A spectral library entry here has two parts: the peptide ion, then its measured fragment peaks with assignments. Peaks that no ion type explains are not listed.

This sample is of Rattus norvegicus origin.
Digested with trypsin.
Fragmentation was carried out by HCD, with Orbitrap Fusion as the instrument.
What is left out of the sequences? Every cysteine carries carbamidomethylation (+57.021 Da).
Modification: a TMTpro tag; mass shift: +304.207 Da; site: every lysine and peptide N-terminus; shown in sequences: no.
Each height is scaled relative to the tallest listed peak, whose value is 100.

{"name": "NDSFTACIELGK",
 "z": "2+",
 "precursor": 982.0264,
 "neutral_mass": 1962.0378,
 "mass": [305.2145, 391.2623, 419.2573, 451.3198, 508.3413, 534.2842, 621.3163, 621.4252, 732.4573, 740.3893, 750.4670, 768.3846, 841.4366, 851.4218, 863.5513, 869.4320, 922.4612, 940.4684, 1023.5825, 1024.5834, 1072.5052, 1094.6178, 1100.5000, 1101.5020, 1213.5831, 1342.6243, 1343.6284],
 "relInt": [84.7, 9.9, 45.0, 88.2, 100.0, 89.6, 40.5, 58.0, 8.8, 21.7, 39.3, 33.0, 11.4, 11.5, 21.6, 30.5, 8.3, 26.8, 19.5, 19.8, 9.8, 13.0, 34.7, 44.5, 14.3, 23.1, 35.5],
 "annotation": ["whole tag", "a1", "b1", "y1", "y2", "b2", "b3", "y3", "y4-H2O", "a4", "y4", "b4", "a5", "b5-H2O", "y5", "b5", "b6-H2O", "b6", "y6", "y6 iso1", "a7", "y7", "b7", "b7 iso1", "b8", "b9", "b9 iso1"]}
Confidence: 99%